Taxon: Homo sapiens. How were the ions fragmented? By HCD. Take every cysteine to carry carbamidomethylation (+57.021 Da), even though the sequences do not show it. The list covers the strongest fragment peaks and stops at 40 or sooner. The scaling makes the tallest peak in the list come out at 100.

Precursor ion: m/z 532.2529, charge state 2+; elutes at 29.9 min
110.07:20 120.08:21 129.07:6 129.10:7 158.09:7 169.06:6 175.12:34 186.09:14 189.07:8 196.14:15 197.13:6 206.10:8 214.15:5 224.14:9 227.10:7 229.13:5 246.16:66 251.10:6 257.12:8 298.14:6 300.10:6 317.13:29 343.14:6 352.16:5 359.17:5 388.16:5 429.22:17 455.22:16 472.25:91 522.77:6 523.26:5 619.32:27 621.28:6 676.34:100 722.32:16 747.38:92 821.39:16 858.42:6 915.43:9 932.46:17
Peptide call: MGQAGFPEAR
Confidence in the match: 99%
Monoisotopic mass: 1062.4917 Da
Precursor error: -0.4 ppm
Intensity explained: 80%
Backbone bonds with an ion: 8 of 9
Organism: Homo sapiens
Observed mass: 1062.491 Da
Stretches of unproven order: P7-E8
Matched peaks:
y(6)	676.34
y(7)	747.38
y(4)	472.25
y(2)	246.16
y(1)	175.12
b(3)	317.13
y(5)	619.32
imm(F)	120.08
y(9)	932.46
y(8)-H2O²⁺	429.22
y(4)-NH3	455.22
int GQ	186.09
y(9)-NH3	915.43
b(2)	189.07
int GQA	257.12
y(1)-NH3	158.09
int PE	227.10
b(3)-NH3	300.10
int AG	129.07
int PEA	298.14
y(8)-NH3	858.42
b(4)	388.16
y(2)-NH3	229.13